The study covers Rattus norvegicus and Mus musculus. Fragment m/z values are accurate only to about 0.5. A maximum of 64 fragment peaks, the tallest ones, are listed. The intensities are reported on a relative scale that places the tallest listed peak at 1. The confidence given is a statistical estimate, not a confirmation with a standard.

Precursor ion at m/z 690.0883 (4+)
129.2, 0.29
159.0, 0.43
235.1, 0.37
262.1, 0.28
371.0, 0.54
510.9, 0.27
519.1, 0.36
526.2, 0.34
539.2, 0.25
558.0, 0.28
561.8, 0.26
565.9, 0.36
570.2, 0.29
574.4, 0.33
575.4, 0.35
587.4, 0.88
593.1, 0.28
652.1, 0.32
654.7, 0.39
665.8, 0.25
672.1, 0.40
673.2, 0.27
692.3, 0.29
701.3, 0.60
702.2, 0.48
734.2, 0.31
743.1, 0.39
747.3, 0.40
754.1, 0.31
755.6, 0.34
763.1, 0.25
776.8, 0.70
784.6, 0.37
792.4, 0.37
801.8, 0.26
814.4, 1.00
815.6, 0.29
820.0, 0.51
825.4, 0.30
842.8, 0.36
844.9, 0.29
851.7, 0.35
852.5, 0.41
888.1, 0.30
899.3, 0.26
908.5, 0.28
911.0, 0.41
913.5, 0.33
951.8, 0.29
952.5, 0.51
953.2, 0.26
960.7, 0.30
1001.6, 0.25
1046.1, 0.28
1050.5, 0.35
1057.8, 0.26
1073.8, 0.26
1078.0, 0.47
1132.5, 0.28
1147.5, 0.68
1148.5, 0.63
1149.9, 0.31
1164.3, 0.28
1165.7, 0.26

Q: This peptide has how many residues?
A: It contains 25 residues.

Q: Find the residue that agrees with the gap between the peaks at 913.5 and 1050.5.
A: The gap comes to 137.0. The residue that fits is histidine (H), residue mass 137.1.

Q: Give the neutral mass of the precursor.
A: With 1.00728 as the proton mass, (m/z − 1.00728) × 4 = 2756.324 Da.

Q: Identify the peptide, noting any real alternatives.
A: FDPASSSYSLAM(+15.99)HSLPHVINPVESR (confidence 99%)

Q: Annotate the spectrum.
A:
235.1 → a2
262.1 → y2
570.2 → y5-17
574.4 → y10^2
587.4 → y5
665.8 → y12-17^2 or y12-18^2
692.3 → b7
701.3 → y6
743.1 → y13^2
814.4 → y7
851.7 → y15^2
908.5 → y16^2
913.5 → y8
952.5 → y17^2
1050.5 → y9
1147.5 → y10
1164.3 → y21^2

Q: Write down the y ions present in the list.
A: y2, y5, y6, y7, y8, y9, y10, y13, y15, y16, y17 and y21.

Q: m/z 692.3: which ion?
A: m/z 692.3 is assigned as b7, that is, the first 7 residues (FDPASSS), charge 1+.